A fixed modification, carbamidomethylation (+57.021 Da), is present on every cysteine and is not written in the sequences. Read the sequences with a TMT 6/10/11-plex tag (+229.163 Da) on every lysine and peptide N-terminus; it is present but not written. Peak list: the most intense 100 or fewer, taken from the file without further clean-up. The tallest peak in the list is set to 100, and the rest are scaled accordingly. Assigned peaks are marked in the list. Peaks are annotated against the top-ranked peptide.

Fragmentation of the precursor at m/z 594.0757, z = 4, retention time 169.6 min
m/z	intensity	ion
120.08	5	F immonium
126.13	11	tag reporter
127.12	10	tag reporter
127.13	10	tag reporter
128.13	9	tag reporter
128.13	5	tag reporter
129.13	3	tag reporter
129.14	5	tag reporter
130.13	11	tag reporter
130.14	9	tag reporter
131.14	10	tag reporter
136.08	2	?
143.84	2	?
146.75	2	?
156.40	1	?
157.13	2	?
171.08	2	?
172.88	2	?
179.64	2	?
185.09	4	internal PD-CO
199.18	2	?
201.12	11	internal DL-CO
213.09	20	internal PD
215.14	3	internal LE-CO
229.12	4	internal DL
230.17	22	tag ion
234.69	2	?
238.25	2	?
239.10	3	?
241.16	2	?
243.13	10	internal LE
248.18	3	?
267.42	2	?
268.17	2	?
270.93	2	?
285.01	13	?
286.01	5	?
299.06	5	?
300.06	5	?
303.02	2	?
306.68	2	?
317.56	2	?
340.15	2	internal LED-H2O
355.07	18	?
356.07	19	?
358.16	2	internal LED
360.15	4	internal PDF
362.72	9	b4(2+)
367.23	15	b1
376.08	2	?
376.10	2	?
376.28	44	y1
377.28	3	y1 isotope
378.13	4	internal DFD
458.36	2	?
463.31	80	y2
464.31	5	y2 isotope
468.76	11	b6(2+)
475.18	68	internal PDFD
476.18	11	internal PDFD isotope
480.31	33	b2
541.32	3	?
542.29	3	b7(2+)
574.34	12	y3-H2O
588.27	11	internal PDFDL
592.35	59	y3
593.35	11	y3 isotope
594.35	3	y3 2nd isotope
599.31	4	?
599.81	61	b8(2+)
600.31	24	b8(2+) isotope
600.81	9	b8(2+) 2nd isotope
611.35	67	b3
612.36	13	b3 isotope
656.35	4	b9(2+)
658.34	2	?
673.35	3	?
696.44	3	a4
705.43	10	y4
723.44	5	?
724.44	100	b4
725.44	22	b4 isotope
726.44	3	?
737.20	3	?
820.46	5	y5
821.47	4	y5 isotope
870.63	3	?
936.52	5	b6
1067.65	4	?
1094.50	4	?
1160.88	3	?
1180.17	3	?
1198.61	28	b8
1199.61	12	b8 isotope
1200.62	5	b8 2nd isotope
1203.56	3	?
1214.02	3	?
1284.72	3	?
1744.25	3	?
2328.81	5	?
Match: HLMLPDFDLLEDIESK
Estimated probability: 99%
Formula: C102[13C]8H175N21[15N]2O32S; Calculated mass: 2372.2703 Da; Share of listed intensity explained: 85%; Backbone bonds with an ion: 13 of 15; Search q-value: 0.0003; Protein: X-ray repair cross-complementing protein 5 (XRCC5, P13010); Organism: Homo sapiens; Measured neutral mass: 2372.274 Da

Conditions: The sample under study is from Homo sapiens. The proteins were cleaved with trypsin. Spectra from Q Exactive, fragmentation method HCD.